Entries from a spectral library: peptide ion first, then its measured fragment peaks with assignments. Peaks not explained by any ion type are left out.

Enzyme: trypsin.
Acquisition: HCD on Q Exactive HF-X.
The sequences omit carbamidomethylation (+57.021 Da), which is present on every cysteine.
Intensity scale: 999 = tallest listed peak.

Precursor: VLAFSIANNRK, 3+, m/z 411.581
    mz:120.08 ab:756 [immonium F]
    mz:129.10 ab:152 [y1-18]
    mz:147.11 ab:104 [y1]
    mz:157.14 ab:146 [internal-LA-28]
    mz:173.13 ab:261 [internal-SI-28]
    mz:185.13 ab:163 [internal-LA]
    mz:185.17 ab:999 [a2]
    mz:186.09 ab:86 [internal-AN]
    mz:191.12 ab:616 [internal-AF-28]
    mz:201.13 ab:157 [internal-SI]
    mz:213.16 ab:320 [b2]
    mz:219.12 ab:270 [internal-AF]
    mz:235.11 ab:83 [internal-FS]
    mz:288.14 ab:157 [internal-AFS-18]
    mz:301.68 ab:80 [y5(2+)]
    mz:306.15 ab:183 [internal-AFS]
    mz:358.22 ab:156 [y6(2+)]
    mz:401.74 ab:365 [y7(2+)]
    mz:475.27 ab:327 [y8(2+)]
    mz:501.79 ab:224 [y9-18(2+)]
    mz:510.79 ab:408 [y9(2+)]
    mz:531.31 ab:278 [y4]
    mz:585.32 ab:95 [y5-17]
    mz:602.34 ab:796 [y5]
    mz:715.43 ab:281 [y6]
    mz:785.44 ab:69 [y7-17]
    mz:802.46 ab:690 [y7]
    mz:949.53 ab:109 [y8]
Probability: 0.99

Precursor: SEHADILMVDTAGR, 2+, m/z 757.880
    mz:110.07 ab:586 [immonium H]
    mz:175.12 ab:116 [y1]
    mz:209.11 ab:238 [internal-HA]
    mz:232.14 ab:85 [y2]
    mz:267.11 ab:65 [internal-EH]
    mz:324.13 ab:184 [internal-HAD]
    mz:336.13 ab:293 [b3-18]
    mz:354.15 ab:877 [b3]
    mz:397.19 ab:106 [a4]
    mz:404.23 ab:433 [y4]
    mz:425.18 ab:387 [b4]
    mz:437.22 ab:98 [internal-HADI]
    mz:519.26 ab:241 [y5]
    mz:522.20 ab:60 [b5-18]
    mz:540.21 ab:608 [b5]
    mz:618.33 ab:289 [y6]
    mz:625.30 ab:126 [a6]
    mz:640.83 ab:64 [y12-18(2+)]
    mz:649.84 ab:999 [y12(2+)]
    mz:653.30 ab:461 [b6]
    mz:731.36 ab:63 [y7-18]
    mz:748.87 ab:128 [p-18(2+)]
    mz:749.37 ab:737 [y7]
    mz:766.38 ab:252 [b7]
    mz:862.46 ab:841 [y8]
    mz:897.42 ab:93 [b8]
    mz:975.54 ab:380 [y9]
    mz:996.50 ab:83 [b9]
    mz:1090.57 ab:818 [y10]
    mz:1161.61 ab:841 [y11]
Probability: 0.99

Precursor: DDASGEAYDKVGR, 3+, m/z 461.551
    mz:102.06 ab:118 [immonium E]
    mz:131.08 ab:96 [internal-AS-28]
    mz:136.08 ab:215 [immonium Y]
    mz:141.07 ab:106 [internal-AS-18]
    mz:145.06 ab:109 [internal-SG]
    mz:159.08 ab:385 [internal-AS]
    mz:175.12 ab:118 [y1]
    mz:187.07 ab:297 [internal-DA]
    mz:203.07 ab:698 [a2]
    mz:231.06 ab:984 [b2]
    mz:232.14 ab:244 [y2]
    mz:258.11 ab:91 [internal-GEA]
    mz:274.11 ab:259 [a3]
    mz:302.10 ab:125 [b3]
    mz:331.21 ab:197 [y3]
    mz:345.14 ab:143 [internal-ASGE]
    mz:369.21 ab:135 [y6(2+)]
    mz:404.72 ab:405 [y7(2+)]
    mz:459.31 ab:278 [y4]
    mz:469.25 ab:169 [y8(2+)]
    mz:497.76 ab:648 [y9(2+)]
    mz:532.27 ab:160 [y10-18(2+)]
    mz:541.27 ab:999 [y10(2+)]
    mz:574.34 ab:423 [y5]
    mz:576.79 ab:606 [y11(2+)]
    mz:737.40 ab:444 [y6]
    mz:808.44 ab:369 [y7]
    mz:994.50 ab:125 [y9]
Probability: 0.99